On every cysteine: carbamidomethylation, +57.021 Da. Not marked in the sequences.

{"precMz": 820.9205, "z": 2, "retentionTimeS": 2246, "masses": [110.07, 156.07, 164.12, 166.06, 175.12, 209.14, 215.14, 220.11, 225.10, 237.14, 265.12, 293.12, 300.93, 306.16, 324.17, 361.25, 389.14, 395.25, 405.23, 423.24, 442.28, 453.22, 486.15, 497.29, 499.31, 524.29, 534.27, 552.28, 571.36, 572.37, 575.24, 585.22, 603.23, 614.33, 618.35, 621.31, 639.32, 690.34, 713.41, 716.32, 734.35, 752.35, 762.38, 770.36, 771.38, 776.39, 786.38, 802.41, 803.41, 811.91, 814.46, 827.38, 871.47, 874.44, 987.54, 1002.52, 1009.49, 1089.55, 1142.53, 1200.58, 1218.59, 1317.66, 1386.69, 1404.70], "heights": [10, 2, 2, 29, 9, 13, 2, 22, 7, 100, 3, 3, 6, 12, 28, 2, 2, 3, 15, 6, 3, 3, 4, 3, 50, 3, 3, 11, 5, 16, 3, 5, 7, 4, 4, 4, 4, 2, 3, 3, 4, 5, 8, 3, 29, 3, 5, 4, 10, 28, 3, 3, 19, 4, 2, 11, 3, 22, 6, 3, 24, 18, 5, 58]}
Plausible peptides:
* VHSVESMGTVDGPGIR [99%]
Modified residues: none
Calculated monoisotopic mass: 1639.7988 Da
Precursor mass error: +16.8 ppm
Share of listed intensity explained: 77%
Backbone bonds with an ion: 13 of 15
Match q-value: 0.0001
Protein: Pyruvate formate-lyase-activating enzyme (pflA, A0A1D2L398)
Taxon: Brochothrix thermosphacta
Precursor neutral mass: 1639.826 Da
Fragment ions:
- 175.12: y1
- 442.28: y4
- 499.31: y5
- 614.33: y6
- 713.41: y7
- 814.46: y8
- 871.47: y9
- 1002.52: y10
- 1089.55: y11
- 1218.59: y12
- 1317.66: y13
- 1404.70: y14
- 771.38: y15^2+
- 237.14: b2
- 324.17: b3
- 423.24: b4
- 552.28: b5
- 639.32: b6
- 770.36: b7
- 827.38: b8
- 1142.53: b11
- 1200.58: y12-18
- 1386.69: y14-18
- 762.38: y15-18^2+
- 306.16: b3-18
- 405.23: b4-18
- 534.27: b5-18
- 621.31: b6-18
- 752.35: b7-18
- 1009.49: b10-18
- 209.14: a2
- 395.25: a4
- 524.29: a5
- 811.91: p-18^2+
- 225.10: internal HS
- 453.22: internal HSVE
- 110.07: imm H

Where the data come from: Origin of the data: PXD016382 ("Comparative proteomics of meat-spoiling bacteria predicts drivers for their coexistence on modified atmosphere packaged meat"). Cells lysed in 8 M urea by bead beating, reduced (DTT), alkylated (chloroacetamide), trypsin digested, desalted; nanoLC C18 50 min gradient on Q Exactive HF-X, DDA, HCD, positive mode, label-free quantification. Experimental condition: material: bacterial cells; medium: meat simulation medium; time: exponential growth phase. Digestion: trypsin. Mass spectrometer Q Exactive HF-X, fragmentation HCD.